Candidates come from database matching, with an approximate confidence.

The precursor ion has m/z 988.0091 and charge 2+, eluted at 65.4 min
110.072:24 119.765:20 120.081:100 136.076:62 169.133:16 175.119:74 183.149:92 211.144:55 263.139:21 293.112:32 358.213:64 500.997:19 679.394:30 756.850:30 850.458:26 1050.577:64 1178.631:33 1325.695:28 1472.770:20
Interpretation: YEPIFFQSIGNPFIFR
Chance of being right: 99%
Modifications: none | Elemental formula: C98H135N21O23 | Theoretical neutral mass: 1974.0040 Da | Precursor error: -0.2 ppm | Intensity explained: 84% | Backbone bonds with an ion: 8 of 15 | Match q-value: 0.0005 | Source protein: SET domain-containing protein 9 (SETD9, Q8NE22) | Neutral mass: 1974.004 Da | Order not fixed by the main ion series: Y1-E2, P3-I4, S8-I9, G10-N11, P12-F15
What each peak is:
120.081	imm F
183.149	int. PI-CO
175.119	y(1)
358.213	int. PIF
1050.577	y(9)
136.076	imm Y
211.144	int. PI
1178.631	y(10)
293.112	b(2)
679.394	y(5)
1325.695	y(11)
850.458	y(7)
1472.770	y(12)

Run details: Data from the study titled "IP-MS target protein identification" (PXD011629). Experimental condition: material: SDS-PAGE gel band of immunoprecipitate; treatment: immunoprecipitation with monoclonal antibody; extract: antibody pull-down, in-gel digest. Protease for the digest: trypsin. Acquired with HCD fragmentation.